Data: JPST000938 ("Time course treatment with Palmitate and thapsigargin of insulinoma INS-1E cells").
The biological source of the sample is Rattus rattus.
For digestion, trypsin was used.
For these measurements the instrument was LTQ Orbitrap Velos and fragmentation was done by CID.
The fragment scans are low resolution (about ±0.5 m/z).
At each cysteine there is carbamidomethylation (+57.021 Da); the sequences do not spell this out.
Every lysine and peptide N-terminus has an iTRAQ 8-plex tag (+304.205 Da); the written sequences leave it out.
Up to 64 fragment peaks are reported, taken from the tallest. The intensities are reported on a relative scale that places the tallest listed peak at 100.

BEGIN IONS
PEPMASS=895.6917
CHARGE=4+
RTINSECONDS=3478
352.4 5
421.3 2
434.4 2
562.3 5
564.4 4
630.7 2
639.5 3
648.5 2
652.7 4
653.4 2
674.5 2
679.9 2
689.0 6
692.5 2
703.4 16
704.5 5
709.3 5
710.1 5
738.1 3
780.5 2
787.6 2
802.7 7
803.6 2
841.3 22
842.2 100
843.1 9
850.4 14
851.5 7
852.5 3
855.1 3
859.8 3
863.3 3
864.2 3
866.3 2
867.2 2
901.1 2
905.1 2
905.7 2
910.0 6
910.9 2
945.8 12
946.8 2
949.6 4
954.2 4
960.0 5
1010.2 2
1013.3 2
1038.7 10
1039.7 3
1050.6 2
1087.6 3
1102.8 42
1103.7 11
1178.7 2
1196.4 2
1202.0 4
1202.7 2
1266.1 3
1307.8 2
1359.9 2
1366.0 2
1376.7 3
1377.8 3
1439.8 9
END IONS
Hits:
- AADGPGDRFIIGESQAGEQPTQTVM(ox)PGQVM(ox)R	98%
Elemental formula: C143[13C]7H243N44[15N]O52S2
Theoretical neutral mass: 3578.7400 Da
Share of listed intensity explained: 36%
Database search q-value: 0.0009
Protein: Gephyrin (Gphn, Q03555)
Position in protein: 412-442
Observed mass: 3578.738 Da
Identified fragments:
352.4 → y6^2
562.3 → b3
689.0 → y12^2
703.4 → y6
704.5 → y6 isotope
738.1 → b12^2
850.4 → y7
851.5 → y7 isotope
910.0 → b15^2
945.8 → b16^2 or y17^2
949.6 → y8
1038.7 → b18^2
1050.6 → y9
1102.8 → b19^2
1202.0 → b21^2
1366.0 → b24^2
1376.7 → y12
1377.8 → y12 isotope